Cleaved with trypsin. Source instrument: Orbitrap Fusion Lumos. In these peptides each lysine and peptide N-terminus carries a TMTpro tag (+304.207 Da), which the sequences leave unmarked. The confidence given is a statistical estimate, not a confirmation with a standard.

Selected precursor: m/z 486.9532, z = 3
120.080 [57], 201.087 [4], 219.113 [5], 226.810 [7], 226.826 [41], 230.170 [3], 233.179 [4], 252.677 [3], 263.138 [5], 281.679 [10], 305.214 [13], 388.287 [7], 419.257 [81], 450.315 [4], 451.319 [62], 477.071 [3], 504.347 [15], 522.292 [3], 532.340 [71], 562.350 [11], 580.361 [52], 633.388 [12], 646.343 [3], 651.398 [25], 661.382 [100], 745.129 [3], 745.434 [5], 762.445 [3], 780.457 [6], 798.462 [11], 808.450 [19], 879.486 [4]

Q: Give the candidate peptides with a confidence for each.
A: NIEFAEK
Est. probability: 99%

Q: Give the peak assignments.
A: 120.08 (immonium F), 201.09 (internal AE), 219.11 (internal FA), 281.68 (y2-H2O++), 305.21 (tag ion), 419.26 (b1), 451.32 (y1), 504.35 (a2), 532.34 (b2), 562.35 (y2-H2O), 580.36 (y2), 633.39 (a3), 651.40 (y3), 661.38 (b3), 780.46 (y4-H2O), 798.46 (y4), 808.45 (b4), 879.49 (b5)

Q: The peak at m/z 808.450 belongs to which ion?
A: The signal at m/z 808.450 corresponds to b4, namely the first 4 residues (NIEF), charge 1+.

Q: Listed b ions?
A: b1, b2, b3, b4 and b5.

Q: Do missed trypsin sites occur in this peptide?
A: None were missed.

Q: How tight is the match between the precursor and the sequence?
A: Theory gives m/z 486.9531; the error is then +0.2 ppm.